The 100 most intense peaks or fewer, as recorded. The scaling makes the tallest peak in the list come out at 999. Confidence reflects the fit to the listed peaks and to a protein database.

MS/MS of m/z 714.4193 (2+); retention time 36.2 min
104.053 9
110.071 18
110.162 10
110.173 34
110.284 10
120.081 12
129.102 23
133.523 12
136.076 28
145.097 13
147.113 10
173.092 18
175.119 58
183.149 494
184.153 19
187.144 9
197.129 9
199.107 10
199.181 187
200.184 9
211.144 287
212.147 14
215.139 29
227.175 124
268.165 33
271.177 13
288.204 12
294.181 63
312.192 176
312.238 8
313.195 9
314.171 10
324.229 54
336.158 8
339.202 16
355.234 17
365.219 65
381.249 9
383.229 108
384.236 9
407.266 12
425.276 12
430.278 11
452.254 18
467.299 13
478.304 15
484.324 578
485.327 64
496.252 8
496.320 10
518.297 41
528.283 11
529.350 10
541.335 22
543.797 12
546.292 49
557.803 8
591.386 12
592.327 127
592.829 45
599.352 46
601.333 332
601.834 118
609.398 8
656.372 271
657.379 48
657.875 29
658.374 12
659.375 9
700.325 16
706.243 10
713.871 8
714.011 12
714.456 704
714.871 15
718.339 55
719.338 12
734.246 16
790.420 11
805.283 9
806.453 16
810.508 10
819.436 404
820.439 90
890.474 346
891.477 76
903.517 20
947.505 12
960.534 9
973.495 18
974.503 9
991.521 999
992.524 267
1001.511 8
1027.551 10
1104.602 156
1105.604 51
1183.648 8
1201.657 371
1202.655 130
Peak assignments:
ion	m/z
y1 +R	175.119
y2 +L	288.204
y4 +PV	484.324
y5 +D	599.352
y6 +G	656.372
y7 +Y	819.436
y8 +A	890.474
y9 +T	991.521
y10 +I	1104.602
y11 +P	1201.657
y11++	601.333
b2 +IL	227.175
b3 +P	324.229
b6 +ITA	609.398
y2-NH3	271.177
y4-NH3	467.299
y10-H2O++	543.797
y11-H2O	1183.648
y11-H2O++	592.327
b6-H2O	591.386
a2	199.181
int(TA-CO)	145.097
int(TA)	173.092
int(LP-CO)	183.149
int(IT-CO)	187.144
int(PV)	197.129
int(LP)	211.144
int(IT)	215.139
int(PIT-H2O)	294.181
int(PIT)	312.192
int(TAY)	336.158
int(PITA)	383.229
int(LPIT)	425.276
int(PITAY)	546.292
Y immonium	136.076
int(LP-CO) iso1	184.153
a2 iso1	200.184
int(LP) iso1	212.147
int(PIT) iso1	313.195
int(PITA) iso1	384.236
y4 iso1	485.327
y11-H2O++ iso1	592.829
y11++ iso1	601.834
y6 iso1	657.379
y7 iso1	820.439
y8 iso1	891.477
y9 iso1	992.524
y10 iso1	1105.604
y11 iso1	1202.655
Peptide: ILPITAYGDPVLR [99%]
Modified residues: none | Chemical formula: C67H110N16O18 | Calculated mass: 1426.8184 Da | Cleavages seen: 10 of 12 | Protein match: Peptide deformylase (def, F0RFG8) | Residues: 2-14 | Protein's organism: Cellulophaga lytica | Precursor neutral mass: 1426.824 Da | Order not shown by the fragments: P10-V11

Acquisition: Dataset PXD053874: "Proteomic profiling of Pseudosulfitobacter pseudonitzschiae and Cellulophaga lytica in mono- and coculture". Species listed for the study: Cellulophaga lytica and Pseudosulfitobacter pseudonitzschiae. Recorded for this sample: material: cells from agar colonies; medium: RMAR agar (1.2% agar). Digestion was done with trypsin. MS2 spectra: HCD, acquired on Orbitrap Exploris 480.